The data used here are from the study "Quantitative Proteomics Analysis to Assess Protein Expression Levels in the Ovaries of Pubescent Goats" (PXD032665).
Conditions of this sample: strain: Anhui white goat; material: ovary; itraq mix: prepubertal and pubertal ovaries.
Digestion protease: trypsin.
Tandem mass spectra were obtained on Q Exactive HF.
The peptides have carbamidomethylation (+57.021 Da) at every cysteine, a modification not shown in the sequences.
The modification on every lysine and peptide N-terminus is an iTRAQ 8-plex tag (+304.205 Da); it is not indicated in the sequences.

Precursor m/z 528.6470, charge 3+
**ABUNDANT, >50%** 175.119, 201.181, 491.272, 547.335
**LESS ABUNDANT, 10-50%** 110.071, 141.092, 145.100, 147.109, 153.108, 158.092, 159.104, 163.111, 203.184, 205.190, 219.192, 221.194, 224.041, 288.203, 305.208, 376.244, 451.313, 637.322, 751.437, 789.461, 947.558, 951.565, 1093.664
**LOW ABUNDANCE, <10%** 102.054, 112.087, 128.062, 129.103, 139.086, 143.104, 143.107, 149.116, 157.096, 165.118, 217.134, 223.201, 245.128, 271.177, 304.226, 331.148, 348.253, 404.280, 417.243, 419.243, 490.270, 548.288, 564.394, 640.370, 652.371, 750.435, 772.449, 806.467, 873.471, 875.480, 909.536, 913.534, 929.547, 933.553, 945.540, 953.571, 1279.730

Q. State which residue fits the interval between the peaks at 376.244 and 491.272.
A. Peak-to-peak difference 115.028; matches aspartate (D), residue mass 115.027.

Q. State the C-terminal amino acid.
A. That is arginine (R).

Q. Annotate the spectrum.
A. 175.12: y1 +R, 288.20: y2 +L, 417.24: y3 +E, 1093.66: y6 +PFK, 547.34: y6++, 376.24: b1 +A, 491.27: b2 +D, 158.09: y1-NH3, 271.18: y2-NH3, 1279.73: b6-NH3, 640.37: b6-NH3++, 348.25: a1, 806.47: int(PFKE), 102.05: imm(E), 112.09: imm(R-NH3)

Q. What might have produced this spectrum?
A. ADPFKELR
Reliability: almost certain, 98%

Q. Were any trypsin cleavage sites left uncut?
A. 1 (after K5).